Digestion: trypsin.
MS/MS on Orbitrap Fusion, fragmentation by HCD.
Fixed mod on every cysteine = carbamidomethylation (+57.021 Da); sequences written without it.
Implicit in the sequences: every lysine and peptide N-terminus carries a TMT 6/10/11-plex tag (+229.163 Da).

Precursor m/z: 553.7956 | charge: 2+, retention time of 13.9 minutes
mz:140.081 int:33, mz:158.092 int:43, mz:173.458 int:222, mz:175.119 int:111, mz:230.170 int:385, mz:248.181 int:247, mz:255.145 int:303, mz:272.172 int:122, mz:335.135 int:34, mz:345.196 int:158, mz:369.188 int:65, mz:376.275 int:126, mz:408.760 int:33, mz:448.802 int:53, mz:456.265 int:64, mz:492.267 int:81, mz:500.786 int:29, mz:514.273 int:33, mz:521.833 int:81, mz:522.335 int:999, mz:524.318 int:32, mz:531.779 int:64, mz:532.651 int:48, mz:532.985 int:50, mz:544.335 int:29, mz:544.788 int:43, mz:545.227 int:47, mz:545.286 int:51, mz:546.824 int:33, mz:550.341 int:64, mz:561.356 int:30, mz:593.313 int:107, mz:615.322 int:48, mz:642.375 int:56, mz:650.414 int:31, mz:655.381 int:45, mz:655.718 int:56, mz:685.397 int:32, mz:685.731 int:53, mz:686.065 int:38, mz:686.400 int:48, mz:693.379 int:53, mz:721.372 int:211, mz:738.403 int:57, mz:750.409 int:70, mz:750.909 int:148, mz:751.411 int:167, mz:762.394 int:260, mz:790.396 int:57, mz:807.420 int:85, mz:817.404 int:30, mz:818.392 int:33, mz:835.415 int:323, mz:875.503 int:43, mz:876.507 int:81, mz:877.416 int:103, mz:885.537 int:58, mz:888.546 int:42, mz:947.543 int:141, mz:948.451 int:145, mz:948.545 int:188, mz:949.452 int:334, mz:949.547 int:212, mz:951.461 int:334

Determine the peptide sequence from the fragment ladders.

The precursor, m/z 553.7956 with charge state 2+, has neutral mass 1105.577 Da.

y fragments, read from the C-terminus, starting with one water and one proton (19.018):
y1 175.119: +156.101 = R
y2 272.172: +97.053 = P
y4 514.273: +242.101 = a mass that would fit N + Q
y5 615.322: +101.049 = T
y6 762.394: +147.072 = F
The gap from the last y ion to the whole peptide (MH+) is 344.19, which corresponds to D with the terminal +229.16

Series: b; read from: N-terminus; start: a proton (1.007):
b1 345.196: +344.189 = D with the terminal +229.16
b2 492.267: +147.071 = F
b3 593.313: +101.046 = T
b4 721.372: +128.059 = Q
b5 835.415: +114.043 = N
Delta (MH+ - H2O - last b): 253.16 = a mass that would fit P + R

We match the spectrum to DFTQNPR, calculated mass 1105.572 Da.

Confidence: 99%
Labelled peaks: 158.09 -> y1-NH3, 175.12 -> y1, 230.17 -> tag ion, 255.15 -> y2-NH3, 272.17 -> y2, 345.20 -> b1, 369.19 -> y3-NH3, 492.27 -> b2, 514.27 -> y4, 544.79 -> precursor-H2O^2, 545.29 -> precursor-H2O^2 M+1, 593.31 -> b3, 615.32 -> y5, 693.38 -> a4, 721.37 -> b4, 762.39 -> y6, 807.42 -> a5, 817.40 -> b5-H2O, 818.39 -> b5-NH3, 835.42 -> b5